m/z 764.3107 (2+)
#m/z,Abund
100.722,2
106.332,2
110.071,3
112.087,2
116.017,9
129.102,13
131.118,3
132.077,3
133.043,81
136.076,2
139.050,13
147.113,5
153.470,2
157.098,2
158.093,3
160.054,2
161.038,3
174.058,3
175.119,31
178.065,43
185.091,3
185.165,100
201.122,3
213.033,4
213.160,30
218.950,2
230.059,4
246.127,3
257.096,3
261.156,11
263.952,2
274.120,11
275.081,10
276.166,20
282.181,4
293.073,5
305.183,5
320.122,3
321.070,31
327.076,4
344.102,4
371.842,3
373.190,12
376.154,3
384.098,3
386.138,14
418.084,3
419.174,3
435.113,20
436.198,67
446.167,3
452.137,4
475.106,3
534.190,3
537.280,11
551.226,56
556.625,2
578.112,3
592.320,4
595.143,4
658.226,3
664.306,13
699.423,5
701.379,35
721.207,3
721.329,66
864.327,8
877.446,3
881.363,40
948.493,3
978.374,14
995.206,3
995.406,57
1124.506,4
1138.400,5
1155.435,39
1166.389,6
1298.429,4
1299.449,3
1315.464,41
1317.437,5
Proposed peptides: {"VIC[Carbamidomethyl]C[Carbamidomethyl]NC[Carbamidomethyl]GIDC[Carbamidomethyl]TR": "99%"}
Modified residues: carbamidomethylation on C3, carbamidomethylation on C4, carbamidomethylation on C6 and carbamidomethylation on C10; Explained intensity: 73%; Cleavages seen: 10 of 11; Protein match: RSC complex subunit (NCU08003, Q7SAN7); Organism: Neurospora crassa; Neutral mass: 1526.607 Da
Peak identities: 112.09 is imm. R-NH3 | 133.04 is imm. C(cam) | 158.09 is y1-NH3 | 175.12 is y1 | 185.17 is a2 | 213.16 is b2 | 246.13 is int IC[Carbamidomethyl]-CO | 274.12 is int IC[Carbamidomethyl] | 275.08 is int C[Carbamidomethyl]N | 276.17 is y2 | 293.07 is int C[Carbamidomethyl]C[Carbamidomethyl]-CO | 321.07 is int C[Carbamidomethyl]C[Carbamidomethyl] | 373.19 is b3 | 419.17 is y3-NH3 | 435.11 is int C[Carbamidomethyl]C[Carbamidomethyl]N | 436.20 is y3 | 551.23 is y4 | 595.14 is int C[Carbamidomethyl]C[Carbamidomethyl]NC[Carbamidomethyl] | 664.31 is y5 | 721.33 is y6 | 864.33 is b7 | 881.36 is y7 | 978.37 is y8-NH3 | 995.41 is y8 | 1138.40 is y9-NH3 | 1155.44 is y9 | 1298.43 is y10-NH3 | 1315.46 is y10

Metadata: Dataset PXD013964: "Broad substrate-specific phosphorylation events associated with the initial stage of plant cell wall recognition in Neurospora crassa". Source organism: Neurospora crassa. Proteins were digested with trypsin. Note that the instrument was Q Exactive.